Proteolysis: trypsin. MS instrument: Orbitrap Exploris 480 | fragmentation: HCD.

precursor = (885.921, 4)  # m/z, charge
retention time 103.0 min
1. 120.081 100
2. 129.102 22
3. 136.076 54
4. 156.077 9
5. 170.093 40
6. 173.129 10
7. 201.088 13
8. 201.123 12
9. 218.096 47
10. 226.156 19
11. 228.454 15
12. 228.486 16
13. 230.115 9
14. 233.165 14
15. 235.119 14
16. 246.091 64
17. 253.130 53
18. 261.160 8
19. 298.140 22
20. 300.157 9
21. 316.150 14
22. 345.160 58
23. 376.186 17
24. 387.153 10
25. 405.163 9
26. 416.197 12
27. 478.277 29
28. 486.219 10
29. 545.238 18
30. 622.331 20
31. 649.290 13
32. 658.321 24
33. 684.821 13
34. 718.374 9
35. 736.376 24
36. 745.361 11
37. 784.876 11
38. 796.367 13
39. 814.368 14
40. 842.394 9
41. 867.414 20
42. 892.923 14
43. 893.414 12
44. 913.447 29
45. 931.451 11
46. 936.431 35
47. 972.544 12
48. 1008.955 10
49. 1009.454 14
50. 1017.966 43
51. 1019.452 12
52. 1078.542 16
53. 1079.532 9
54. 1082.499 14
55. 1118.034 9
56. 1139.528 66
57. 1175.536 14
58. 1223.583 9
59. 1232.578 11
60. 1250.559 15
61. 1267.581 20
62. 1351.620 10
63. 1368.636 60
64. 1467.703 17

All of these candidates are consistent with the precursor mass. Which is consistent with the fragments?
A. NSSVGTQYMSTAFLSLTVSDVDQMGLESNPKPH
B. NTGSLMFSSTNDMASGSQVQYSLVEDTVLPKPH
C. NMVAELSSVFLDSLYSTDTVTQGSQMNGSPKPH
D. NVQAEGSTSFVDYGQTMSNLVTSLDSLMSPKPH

Final answer: C, NMVAELSSVFLDSLYSTDTVTQGSQMNGSPKPH.

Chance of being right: 0.99
What each peak is: [(156.077, "y1"), (253.130, "y2"), (478.277, "y4"), (622.331, "y6"), (736.376, "y7"), (867.414, "y8"), (1082.499, "y10"), (1139.528, "y11"), (1267.581, "y12"), (1368.636, "y13"), (684.821, "y13^2"), (1467.703, "y14"), (784.876, "y15^2"), (842.394, "y16^2"), (892.923, "y17^2"), (936.431, "y18^2"), (1017.966, "y19^2"), (1118.034, "y21^2"), (1175.536, "y22^2"), (246.091, "b2"), (345.160, "b3"), (416.197, "b4"), (545.238, "b5"), (658.321, "b6"), (745.361, "b7"), (931.451, "b9"), (235.119, "y2-18"), (1250.559, "y12-17"), (1351.620, "y13-17"), (1008.955, "y19-18^2"), (1009.454, "y19-17^2"), (814.368, "b8-18"), (913.447, "b9-18"), (218.096, "a2"), (173.129, "LS-28 internal"), (201.088, "AE internal"), (201.123, "LS internal"), (226.156, "PK internal"), (230.115, "TQ internal"), (233.165, "FL-28 internal"), (261.160, "FL internal"), (298.140, "LDS-18 internal"), (300.157, "VAE internal"), (316.150, "LDS internal"), (376.186, "FLD internal"), (405.163, "STDT internal"), (120.081, "immonium F"), (136.076, "immonium Y")]